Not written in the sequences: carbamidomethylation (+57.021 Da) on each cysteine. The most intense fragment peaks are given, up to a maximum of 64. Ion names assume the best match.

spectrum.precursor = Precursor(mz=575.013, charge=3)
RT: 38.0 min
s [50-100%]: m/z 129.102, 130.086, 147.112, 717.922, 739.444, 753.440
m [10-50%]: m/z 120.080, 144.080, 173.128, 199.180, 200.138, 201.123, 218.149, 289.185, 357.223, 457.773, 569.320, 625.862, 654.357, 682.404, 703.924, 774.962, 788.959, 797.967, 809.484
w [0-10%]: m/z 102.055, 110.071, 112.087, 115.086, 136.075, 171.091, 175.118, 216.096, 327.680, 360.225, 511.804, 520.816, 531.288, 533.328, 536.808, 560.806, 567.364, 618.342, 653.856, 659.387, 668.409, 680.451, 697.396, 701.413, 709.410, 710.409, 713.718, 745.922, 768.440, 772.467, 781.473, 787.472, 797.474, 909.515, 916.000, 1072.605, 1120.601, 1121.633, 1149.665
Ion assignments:
  147.112 y1
  218.149 y2
  289.185 y3
  360.225 y4
  701.413 y7
  457.773 y9^2
  201.123 b2
  357.223 b3
  567.364 b5
  809.484 b7
  511.804 b9^2
  569.320 b10^2
  625.862 b11^2
  682.404 b12^2
  717.922 b13^2
  753.440 b14^2
  788.959 b15^2
  129.102 y1-18
  130.086 y1-17
  200.138 y2-18
  1120.601 b10-17
  560.806 b10-17^2
  709.410 b13-17^2
  173.128 a2
  102.055 Imm-E
  112.087 Imm-R-17
Leading candidate: SIRPLLEGRDLLAAAK (99%)
Theoretical neutral mass: 1722.0152 Da
Matched intensity: 66%
Protein: ATP-dependent RNA helicase DDX18 (DDX18, Q9NVP1)
Position in protein: 209-224
Species: Homo sapiens
Order taken from the database: S1-I2, P4-L5, L6-E7, G8-R9

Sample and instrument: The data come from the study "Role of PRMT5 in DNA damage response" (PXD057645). Organism(s): Homo sapiens. The proteins had been digested by trypsin. Setup: Orbitrap Exploris 240, HCD.